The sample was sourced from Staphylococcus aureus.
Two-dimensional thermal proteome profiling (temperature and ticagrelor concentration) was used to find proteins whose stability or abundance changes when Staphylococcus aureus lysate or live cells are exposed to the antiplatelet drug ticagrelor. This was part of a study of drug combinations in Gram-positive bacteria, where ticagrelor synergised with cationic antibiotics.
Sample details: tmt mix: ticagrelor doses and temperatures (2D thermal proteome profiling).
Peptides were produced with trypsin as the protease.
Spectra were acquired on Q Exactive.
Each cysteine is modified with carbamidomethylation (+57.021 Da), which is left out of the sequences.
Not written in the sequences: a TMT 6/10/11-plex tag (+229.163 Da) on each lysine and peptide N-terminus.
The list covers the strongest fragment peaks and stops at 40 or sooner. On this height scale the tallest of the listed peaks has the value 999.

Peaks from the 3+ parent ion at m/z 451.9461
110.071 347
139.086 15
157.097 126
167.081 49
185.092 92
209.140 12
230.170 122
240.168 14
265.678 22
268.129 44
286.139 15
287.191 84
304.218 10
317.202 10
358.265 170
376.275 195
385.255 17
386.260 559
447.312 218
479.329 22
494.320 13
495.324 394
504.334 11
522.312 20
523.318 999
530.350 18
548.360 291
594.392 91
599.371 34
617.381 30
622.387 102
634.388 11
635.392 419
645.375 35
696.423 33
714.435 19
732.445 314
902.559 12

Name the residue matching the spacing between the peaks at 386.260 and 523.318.
Gap 137.058: histidine (H), residue mass 137.059.

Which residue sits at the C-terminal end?
Residue: lysine (K).

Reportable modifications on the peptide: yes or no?
No, nothing to report.

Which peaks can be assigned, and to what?
| m/z | ion |
|---|---|
| 376.28 | y(1) |
| 447.31 | y(2) |
| 548.36 | y(3) |
| 635.39 | y(4) |
| 732.45 | y(5) |
| 287.19 | b(1) |
| 386.26 | b(2) |
| 523.32 | b(3) |
| 622.39 | b(4) |
| 530.35 | y(3)-H2O |
| 265.68 | y(3)-H2O++ |
| 617.38 | y(4)-H2O |
| 714.44 | y(5)-H2O |
| 358.27 | a(2) |
| 495.32 | a(3) |
| 594.39 | a(4) |
| 157.10 | int(PS-CO) |
| 167.08 | int(PS-H2O) |
| 185.09 | int(PS) |
| 268.13 | int(PST-H2O) |
| 286.14 | int(PST) |
| 110.07 | imm H |
| 230.17 | intact tag |

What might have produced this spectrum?
1. GVHVPSTAK	99%